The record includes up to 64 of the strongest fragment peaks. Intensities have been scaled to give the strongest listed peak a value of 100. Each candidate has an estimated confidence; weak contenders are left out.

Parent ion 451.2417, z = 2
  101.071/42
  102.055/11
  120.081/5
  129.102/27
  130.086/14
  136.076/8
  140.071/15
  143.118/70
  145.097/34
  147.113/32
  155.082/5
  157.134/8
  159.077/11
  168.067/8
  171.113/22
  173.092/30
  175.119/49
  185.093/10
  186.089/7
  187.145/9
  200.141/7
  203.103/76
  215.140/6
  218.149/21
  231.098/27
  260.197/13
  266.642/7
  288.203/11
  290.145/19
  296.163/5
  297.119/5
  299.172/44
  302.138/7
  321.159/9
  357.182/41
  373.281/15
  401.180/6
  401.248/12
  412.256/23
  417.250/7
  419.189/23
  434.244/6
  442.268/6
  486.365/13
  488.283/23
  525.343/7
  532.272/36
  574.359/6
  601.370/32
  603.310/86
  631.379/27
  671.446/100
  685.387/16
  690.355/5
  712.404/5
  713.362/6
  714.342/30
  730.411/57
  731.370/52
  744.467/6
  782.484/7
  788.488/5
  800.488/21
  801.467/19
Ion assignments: {"y1": 175.119, "y2": 290.145, "y3": 419.189, "y4": 532.272, "y4++": 266.642, "y5": 603.310, "y6": 731.370, "b2": 171.113, "b3": 299.172, "y3-H2O": 401.180, "y6-H2O": 713.362, "y6-NH3": 714.342, "y6-H2O++": 357.182, "a2": 143.118, "imm. Q": 101.071, "imm. E": 102.055}
Ranking:
- GLQALEDR | very high
PTMs: none
Formula: C37H64N12O14
Theoretical neutral mass: 900.4665 Da
From protein: Putative cysteine ligase BshC (bshC, F0RH24)
Position in protein: 459-466
Precursor neutral mass: 900.469 Da
Order not fixed by the main ion series: G1-L2
Apparently also in the isolation window: TEGQILIK/2 at m/z 451.27, with y1 147.113, b2 231.098, y2 260.197, y3 373.281, y4 486.365, y6 671.446, y7 800.488

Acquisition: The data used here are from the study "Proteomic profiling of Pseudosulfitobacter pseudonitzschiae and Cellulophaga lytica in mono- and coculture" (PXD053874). The study covers Cellulophaga lytica and Pseudosulfitobacter pseudonitzschiae. Experimental condition: material: cells from agar colonies; medium: RMAR agar (1.2% agar). The sample was digested using trypsin. These are HCD spectra acquired on Orbitrap Exploris 480.